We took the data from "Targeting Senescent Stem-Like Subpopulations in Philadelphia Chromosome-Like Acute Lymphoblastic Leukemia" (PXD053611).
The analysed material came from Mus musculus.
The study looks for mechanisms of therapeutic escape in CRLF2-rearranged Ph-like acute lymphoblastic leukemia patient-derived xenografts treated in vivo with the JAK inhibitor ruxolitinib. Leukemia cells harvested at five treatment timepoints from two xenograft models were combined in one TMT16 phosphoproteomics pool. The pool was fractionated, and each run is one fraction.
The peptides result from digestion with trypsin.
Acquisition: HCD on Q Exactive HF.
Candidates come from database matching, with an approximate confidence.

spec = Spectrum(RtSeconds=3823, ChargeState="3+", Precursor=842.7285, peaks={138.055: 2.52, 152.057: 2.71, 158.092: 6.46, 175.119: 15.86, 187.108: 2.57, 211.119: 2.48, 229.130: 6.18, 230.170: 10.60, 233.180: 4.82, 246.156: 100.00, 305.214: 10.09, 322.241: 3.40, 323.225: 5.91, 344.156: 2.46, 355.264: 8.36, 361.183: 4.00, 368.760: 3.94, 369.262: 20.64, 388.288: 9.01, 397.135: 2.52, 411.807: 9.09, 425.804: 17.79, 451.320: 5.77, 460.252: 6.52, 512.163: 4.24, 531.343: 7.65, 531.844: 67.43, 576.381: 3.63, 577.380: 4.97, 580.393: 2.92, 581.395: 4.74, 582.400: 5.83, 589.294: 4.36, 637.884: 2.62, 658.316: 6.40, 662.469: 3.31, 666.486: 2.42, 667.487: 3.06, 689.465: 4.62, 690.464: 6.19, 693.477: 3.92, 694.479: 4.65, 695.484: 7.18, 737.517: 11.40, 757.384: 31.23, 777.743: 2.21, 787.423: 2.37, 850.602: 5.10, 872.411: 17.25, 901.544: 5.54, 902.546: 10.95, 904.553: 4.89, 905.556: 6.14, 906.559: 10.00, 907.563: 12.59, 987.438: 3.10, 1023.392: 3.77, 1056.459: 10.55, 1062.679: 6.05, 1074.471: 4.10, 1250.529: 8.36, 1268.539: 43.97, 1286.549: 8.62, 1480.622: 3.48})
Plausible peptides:
  (+304.21)-K(+304.21)IPDPDS(+79.97)DDVS(+79.97)EVDAR, probability 0.99
Modifications: a TMTpro tag on the N-terminus, a TMTpro tag on K1, phosphorylation on S7 and phosphorylation on S11
Formula: C88[13C]14H168N22[15N]4O43P2
Calculated mass: 2525.1585 Da
Error: +2.0 ppm
Share of listed intensity explained: 56%
Cleavages seen: 9 of 15
From protein: SWI/SNF-related matrix-associated actin-dependent regulator of chromatin subfamily A member 4 (Smarca4, Q3TKT4)
Precursor neutral mass: 2525.164 Da
Peak annotations: 158.092 = y1-NH3 | 175.119 = y1 | 229.130 = y2-NH3 | 246.156 = y2 | 305.214 = intact tag | 344.156 = y3-NH3 | 361.183 = y3 | 369.262 = b1 2+ | 425.804 = b2 2+ | 460.252 = y4 | 531.844 = b4 2+ | 589.294 = y5 | 637.884 = b6 2+ | 658.316 = y6-H3PO4 | 737.517 = b1 | 757.384 = y7-H3PO4 | 787.423 = b9-H3PO4 2+ | 850.602 = b2 | 872.411 = y8-H3PO4 | 987.438 = y9-H3PO4 | 1062.679 = b4